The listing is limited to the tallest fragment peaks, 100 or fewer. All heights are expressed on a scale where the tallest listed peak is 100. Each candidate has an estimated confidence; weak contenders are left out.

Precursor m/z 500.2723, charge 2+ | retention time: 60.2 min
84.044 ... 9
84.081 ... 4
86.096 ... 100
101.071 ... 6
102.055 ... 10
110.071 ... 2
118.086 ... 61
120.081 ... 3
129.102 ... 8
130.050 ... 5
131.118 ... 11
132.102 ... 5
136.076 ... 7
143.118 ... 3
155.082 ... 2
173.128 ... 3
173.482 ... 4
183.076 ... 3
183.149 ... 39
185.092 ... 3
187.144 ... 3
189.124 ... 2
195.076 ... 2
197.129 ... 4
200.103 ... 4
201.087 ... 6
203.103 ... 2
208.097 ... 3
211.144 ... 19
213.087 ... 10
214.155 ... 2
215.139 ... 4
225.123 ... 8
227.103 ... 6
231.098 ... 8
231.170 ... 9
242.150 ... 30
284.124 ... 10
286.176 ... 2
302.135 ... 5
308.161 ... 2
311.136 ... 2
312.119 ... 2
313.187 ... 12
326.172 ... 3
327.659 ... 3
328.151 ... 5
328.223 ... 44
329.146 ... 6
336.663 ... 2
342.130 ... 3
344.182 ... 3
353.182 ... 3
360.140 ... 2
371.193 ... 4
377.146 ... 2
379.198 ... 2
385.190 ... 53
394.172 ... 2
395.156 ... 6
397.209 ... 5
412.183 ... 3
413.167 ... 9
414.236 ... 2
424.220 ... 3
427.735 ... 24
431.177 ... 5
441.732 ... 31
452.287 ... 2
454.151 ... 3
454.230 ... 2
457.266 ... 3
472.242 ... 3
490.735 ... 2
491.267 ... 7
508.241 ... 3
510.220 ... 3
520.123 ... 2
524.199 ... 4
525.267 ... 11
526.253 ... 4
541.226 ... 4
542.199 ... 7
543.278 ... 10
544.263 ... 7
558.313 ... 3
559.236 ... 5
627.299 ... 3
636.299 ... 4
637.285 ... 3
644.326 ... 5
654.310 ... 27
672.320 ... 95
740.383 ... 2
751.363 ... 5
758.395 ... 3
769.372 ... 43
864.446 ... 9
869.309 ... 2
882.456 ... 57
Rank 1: LQAETEPIV
Probability: 99%
Alternatives: none found
Modified residues: none | Precursor error: +1.6 ppm | Backbone bonds with an ion: 7 of 8 | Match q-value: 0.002 | Source protein: Eukaryotic translation initiation factor 3 subunit E (EIF3E, P60228) | Species: Homo sapiens | Neutral mass: 998.530 Da
Ion assignments:
84.044: imm. E-H2O
86.096: imm. L/I
101.071: imm. Q
102.055: imm. E
118.086: y1
183.076: internal AE-H2O
183.149: internal PI-CO
200.103: internal QA
201.087: internal AE
203.103: internal ET-CO
211.144: internal PI
213.087: internal ET-H2O
214.155: a2
225.123: b2-NH3
227.103: internal EP
231.098: internal ET
231.170: y2
242.150: b2
284.124: internal AET-H2O
302.135: internal AET
311.136: internal QAE-H2O
313.187: b3
328.151: internal TEP
328.223: y3
329.146: internal QAE
342.130: internal ETE-H2O
360.140: internal ETE
424.220: b4-H2O
431.177: internal AETE
457.266: y4
491.267: precursor-H2O++
525.267: b5-H2O
526.253: b5-NH3
543.278: b5
558.313: y5
644.326: a6
654.310: b6-H2O
672.320: b6
740.383: y7-H2O
751.363: b7-H2O
758.395: y7
769.372: b7
864.446: b8-H2O
882.456: b8

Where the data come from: In terms of species, the sample is from Homo sapiens. These peptides were analyzed without prior protease digestion. The fragmentation method was HCD, and the measurements were made on Orbitrap Fusion.